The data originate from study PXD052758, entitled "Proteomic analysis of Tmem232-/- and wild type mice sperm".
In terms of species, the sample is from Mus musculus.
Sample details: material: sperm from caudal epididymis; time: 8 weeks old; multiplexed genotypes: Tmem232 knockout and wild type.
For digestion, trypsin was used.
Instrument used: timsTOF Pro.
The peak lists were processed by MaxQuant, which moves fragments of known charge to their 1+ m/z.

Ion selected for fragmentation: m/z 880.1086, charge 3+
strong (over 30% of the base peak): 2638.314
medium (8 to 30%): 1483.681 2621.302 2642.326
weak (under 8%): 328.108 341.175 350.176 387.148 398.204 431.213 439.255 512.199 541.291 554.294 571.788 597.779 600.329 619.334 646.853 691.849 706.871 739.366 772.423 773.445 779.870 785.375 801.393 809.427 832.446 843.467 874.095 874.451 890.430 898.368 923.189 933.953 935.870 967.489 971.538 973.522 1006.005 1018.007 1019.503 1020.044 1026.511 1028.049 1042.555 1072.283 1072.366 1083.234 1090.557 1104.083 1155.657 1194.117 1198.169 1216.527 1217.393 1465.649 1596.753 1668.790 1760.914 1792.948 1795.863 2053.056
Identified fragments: b3-H2O = 328.108 | int EQE = 387.148 | y11^2+ = 646.853 | y6 = 772.423 | y7 = 843.467 | precursor-H2O^3+ = 874.095 | precursor-NH3^3+ = 874.451 | b16^2+ = 933.953 | y8 = 971.538 | y17-NH3^2+ = 1018.007 | y17^2+ = 1026.511 | y9 = 1042.555 | y18^2+ = 1090.557 | y10 = 1155.657 | b10-NH3 = 1216.527 | b12-H2O = 1465.649 | b12 = 1483.681 | b13 = 1596.753 | b15 = 1795.863 | precursor = 2638.314
Ranking: {"ESELKEMEQELHLAQAEIQNLR": 0.90}
Modified residues: none
Calculated monoisotopic mass: 2637.3068 Da
Bond coverage: 8 of 21
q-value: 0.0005
From protein: Coiled-coil domain-containing protein 136 (Ccdc136, Q3TVA9)
Position in protein: 131-152
Neutral mass: 2637.304 Da
Stretches of unproven order: E1-L4, E6-L11, E17-R22